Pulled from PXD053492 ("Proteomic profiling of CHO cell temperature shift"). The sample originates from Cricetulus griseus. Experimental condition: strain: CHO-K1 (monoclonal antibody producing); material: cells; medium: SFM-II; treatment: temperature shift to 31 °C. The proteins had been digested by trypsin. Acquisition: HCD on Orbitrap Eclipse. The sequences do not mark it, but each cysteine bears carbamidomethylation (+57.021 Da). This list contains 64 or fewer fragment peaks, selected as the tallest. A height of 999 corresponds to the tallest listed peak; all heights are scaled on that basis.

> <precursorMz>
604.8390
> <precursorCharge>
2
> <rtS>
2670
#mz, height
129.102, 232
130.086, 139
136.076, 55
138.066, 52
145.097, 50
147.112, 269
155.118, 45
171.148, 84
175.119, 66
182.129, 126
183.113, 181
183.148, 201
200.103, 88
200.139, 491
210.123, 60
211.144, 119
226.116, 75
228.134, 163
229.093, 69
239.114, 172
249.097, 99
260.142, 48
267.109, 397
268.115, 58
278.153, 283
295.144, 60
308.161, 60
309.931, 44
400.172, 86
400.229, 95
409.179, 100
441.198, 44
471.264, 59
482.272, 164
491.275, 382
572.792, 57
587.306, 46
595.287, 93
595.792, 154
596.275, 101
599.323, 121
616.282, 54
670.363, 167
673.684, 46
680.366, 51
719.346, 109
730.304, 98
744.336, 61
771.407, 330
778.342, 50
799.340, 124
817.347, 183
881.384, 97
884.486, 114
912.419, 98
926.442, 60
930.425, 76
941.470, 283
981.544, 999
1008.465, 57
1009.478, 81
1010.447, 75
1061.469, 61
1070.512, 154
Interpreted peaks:
981.54  y9
200.14  a2
491.28  y9²⁺
771.41  y7
670.36  y6
482.27  y9-H2O²⁺
228.13  b2
599.32  y5
884.49  y8
400.23  y3
175.12  y1
210.12  b2-H2O
308.16  b3-NH3
471.26  y4
Suggested sequence: QVPLTAQAPQR 99%
PTMs: none
Molecular formula: C52H89N17O16
Monoisotopic mass: 1207.6673 Da
Explained intensity: 38%
Bond coverage: 8 of 10
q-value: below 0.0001
Measured neutral mass: 1207.663 Da
Order not shown by the fragments: Q1-V2, P9-Q10